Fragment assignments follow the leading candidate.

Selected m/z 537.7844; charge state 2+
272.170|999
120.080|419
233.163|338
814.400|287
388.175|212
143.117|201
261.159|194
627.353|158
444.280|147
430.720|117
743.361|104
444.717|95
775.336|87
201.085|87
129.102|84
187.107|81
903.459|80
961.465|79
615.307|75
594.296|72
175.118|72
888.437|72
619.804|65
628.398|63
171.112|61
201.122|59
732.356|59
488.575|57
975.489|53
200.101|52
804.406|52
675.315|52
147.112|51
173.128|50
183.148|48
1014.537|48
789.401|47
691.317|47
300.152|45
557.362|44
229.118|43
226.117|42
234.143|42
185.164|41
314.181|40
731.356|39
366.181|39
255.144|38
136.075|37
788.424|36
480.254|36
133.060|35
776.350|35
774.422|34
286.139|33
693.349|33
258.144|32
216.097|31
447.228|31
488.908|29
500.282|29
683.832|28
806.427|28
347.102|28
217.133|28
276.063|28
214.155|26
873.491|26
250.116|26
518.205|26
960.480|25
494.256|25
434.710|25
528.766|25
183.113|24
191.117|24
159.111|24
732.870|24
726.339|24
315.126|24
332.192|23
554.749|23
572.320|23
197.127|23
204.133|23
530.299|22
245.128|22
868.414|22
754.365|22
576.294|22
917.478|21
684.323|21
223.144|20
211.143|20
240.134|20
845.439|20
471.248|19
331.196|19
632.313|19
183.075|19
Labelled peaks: y1 +R = 175.118; y2 +P = 272.170; y4 +LD = 500.282; y5 +D = 615.307; y6 +Q = 743.361; y7 +A = 814.400; y8 +F = 961.465; b2 +LF = 261.159; b3 +A = 332.192; y2-NH3 = 255.144; y6-NH3 = 726.339; b3-H2O = 314.181; a2 = 233.163; int. AQ = 200.101; int. DL-CO = 201.122; int. DL = 229.118; int. AQD = 315.126; F immonium = 120.080
Leading candidate: LFAQDLDPR, confident, 99%
Modifications: none | Elemental formula: C48H75N13O15 | Calculated mass: 1073.5506 Da | Precursor mass error: +3.4 ppm | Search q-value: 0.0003 | Protein: Serine/threonine kinase NLK (lit-1, Q9U9Y8) | Location: 556-564 | Measured neutral mass: 1073.554 Da | Order not fixed by the main ion series: L6-D7

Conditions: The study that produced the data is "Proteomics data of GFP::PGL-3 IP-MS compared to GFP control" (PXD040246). The biological source of the sample is Caenorhabditis elegans. Proteolysis was carried out with trypsin. The instrument in this experiment was Orbitrap Exploris 480; ions were fragmented by HCD.